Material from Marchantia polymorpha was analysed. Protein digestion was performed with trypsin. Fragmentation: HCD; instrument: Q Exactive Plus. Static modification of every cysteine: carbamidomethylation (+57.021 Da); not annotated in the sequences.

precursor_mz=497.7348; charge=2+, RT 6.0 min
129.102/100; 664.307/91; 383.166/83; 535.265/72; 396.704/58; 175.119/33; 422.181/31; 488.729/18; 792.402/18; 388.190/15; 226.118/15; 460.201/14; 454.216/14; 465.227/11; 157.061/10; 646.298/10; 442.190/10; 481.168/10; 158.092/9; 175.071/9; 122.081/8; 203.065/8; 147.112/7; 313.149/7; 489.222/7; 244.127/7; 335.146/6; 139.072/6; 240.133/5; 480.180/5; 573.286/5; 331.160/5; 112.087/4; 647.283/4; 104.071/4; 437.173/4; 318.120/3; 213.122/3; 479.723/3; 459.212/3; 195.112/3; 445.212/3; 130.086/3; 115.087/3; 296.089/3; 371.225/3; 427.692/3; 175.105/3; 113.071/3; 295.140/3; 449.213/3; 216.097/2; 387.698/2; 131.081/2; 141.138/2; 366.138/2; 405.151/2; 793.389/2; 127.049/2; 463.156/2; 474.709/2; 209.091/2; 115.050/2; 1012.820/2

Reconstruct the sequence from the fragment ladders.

In neutral form, the 2+ precursor at m/z 497.7348 has a mass of 993.455 Da.

y ladder from the C-terminus, baseline water + proton = 19.018:
y1 175.119: +156.101 = R
y2 335.146: +160.027 = C(+57.02)
y3 422.181: +87.035 = S
y4 535.265: +113.084 = L/I
y5 664.307: +129.042 = E
y6 792.402: +128.095 = K
Step from the last y ion to MH+: 202.06 = perhaps A + M, or D + S (order unknown)

In the b series, reading runs from the N-terminus and begins at a proton (1.007):
b2 203.065: +202.058 = perhaps A + M, or D + S (order unknown)
b3 331.160: +128.095 = K
b4 460.201: +129.041 = E
b5 573.286: +113.085 = L/I
From the last b ion up to MH+ less water: 403.17 = a stretch that the mass alone does not identify

Combined: <gap 202.058>KELSCR. These steps give only the mass of each gap. I and L are not distinguished.

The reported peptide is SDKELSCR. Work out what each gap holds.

SD accounts for the 202.058 gap (calc. 202.059).
The peptide's calculated mass is 993.455 Da.

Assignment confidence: 99%
Explained peaks:
ion	m/z
y1	175.119
y2	335.146
y3	422.181
y4	535.265
y5	664.307
y6	792.402
y6^2+	396.704
y7^2+	454.216
b2	203.065
b3	331.160
b4	460.201
b5	573.286
y1-NH3	158.092
y2-NH3	318.120
y3-NH3	405.151
y5-H2O	646.298
y5-NH3	647.283
y6-H2O^2+	387.698
y6-NH3^2+	388.190
y7-H2O^2+	445.212
b3-H2O	313.149
b4-H2O	442.190
a2	175.071
parent-H2O^2+	488.729
parent-NH3^2+	489.222
int DK	244.127
imm R-NH3	112.087